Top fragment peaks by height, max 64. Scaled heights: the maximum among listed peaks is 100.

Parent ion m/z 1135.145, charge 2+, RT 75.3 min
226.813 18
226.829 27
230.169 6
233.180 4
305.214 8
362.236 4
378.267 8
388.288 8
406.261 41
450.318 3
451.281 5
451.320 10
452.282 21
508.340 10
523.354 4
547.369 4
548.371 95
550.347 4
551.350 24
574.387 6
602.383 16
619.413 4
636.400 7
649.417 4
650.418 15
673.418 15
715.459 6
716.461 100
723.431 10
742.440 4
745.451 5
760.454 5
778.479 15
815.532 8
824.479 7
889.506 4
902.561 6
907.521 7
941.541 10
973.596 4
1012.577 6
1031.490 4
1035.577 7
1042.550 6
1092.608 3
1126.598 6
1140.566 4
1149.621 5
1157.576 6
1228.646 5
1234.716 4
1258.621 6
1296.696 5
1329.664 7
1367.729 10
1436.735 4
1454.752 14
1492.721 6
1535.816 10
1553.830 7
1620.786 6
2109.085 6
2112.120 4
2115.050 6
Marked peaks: 305.214 cleaved tag, 378.267 a1, 406.261 b1, 451.320 y1, 548.371 y2, 574.387 a3, 602.383 b3, 619.413 y3, 673.418 b4, 716.461 y4, 742.440 b5-H2O, 760.454 b5, 815.532 y5, 889.506 b6-H2O, 902.561 y6, 907.521 b6, 973.596 y7, 1035.577 b7, 1092.608 b8, 1149.621 b9, 1234.716 y10, 1296.696 b10, 1367.729 b11, 1436.735 b12-H2O, 1454.752 b12, 1535.816 b13-H2O, 1553.830 b13
Matches:
1. [TMTpro]-TPVASFQGGFASVPAPK[TMTpro], firm, 99%
Modifications: a TMTpro tag on the N-terminus and a TMTpro tag on K17 | Theoretical neutral mass: 2268.2763 Da | Explained intensity: 58% | Bond coverage: 15 of 16 | Taxon: Bdellovibrio bacteriovorus
Probable second peptide in the scan: [TMTpro]-FVVQYATDSMTSQGK[TMTpro] (2+, m/z 1135.60): 508.340 y2, 551.350 b2, 636.400 y3, 650.418 b3, 723.431 y4, 778.479 b4, 824.479 y5, 941.541 b5, 1012.577 b6, 1042.550 y7, 1157.576 y8, 1228.646 b8, 1258.621 y9, 1329.664 y10, 1492.721 y11, 1620.786 y12

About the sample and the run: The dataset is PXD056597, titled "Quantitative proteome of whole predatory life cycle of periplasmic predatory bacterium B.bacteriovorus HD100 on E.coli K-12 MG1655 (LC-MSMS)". The origin of the sample is Bdellovibrio bacteriovorus HD100. Cell pellets boiled in SDS/DTT, SP3 cleanup, trypsin digestion, TMTpro 18-plex labelling with pooled reference, high-pH reversed-phase prefractionation into 9 pools, nano-LC C18 DDA on Orbitrap with HCD. The sample: strain: HD100 and K-12 MG1655; material: cell pellet; genotype: wild type; medium: Ca/HEPES buffer. The sample was digested using trypsin. Acquisition instrument: Orbitrap Fusion Lumos.